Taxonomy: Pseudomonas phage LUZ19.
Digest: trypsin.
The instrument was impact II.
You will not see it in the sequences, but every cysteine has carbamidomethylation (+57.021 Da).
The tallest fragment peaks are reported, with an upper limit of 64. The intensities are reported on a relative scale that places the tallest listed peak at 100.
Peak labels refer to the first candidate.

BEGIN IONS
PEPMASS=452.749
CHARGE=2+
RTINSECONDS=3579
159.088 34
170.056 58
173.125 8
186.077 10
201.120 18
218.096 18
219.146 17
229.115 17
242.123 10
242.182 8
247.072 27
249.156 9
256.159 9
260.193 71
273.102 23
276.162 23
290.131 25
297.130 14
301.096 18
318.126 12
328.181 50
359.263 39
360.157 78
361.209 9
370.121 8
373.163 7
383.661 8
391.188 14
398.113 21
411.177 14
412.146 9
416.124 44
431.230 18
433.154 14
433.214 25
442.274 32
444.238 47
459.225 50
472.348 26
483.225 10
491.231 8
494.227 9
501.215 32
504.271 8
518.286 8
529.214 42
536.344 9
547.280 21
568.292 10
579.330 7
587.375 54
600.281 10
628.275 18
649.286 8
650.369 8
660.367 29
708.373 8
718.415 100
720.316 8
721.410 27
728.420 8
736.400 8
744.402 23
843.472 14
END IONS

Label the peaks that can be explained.
260.193 → y(2)
359.263 → y(3)
472.348 → y(4)
587.375 → y(5)
718.415 → y(6)
318.126 → b(2)
433.154 → b(3)
290.131 → a(2)
444.238 → p-NH3^2
360.157 → int. MDI
459.225 → int. MDIV

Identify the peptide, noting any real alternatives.
WMDIVLK, high, 99%

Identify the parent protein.
Head-tail connector protein (gp30, A9J7B4), residues 163 to 169.

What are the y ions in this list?
y2, y3, y4, y5 and y6.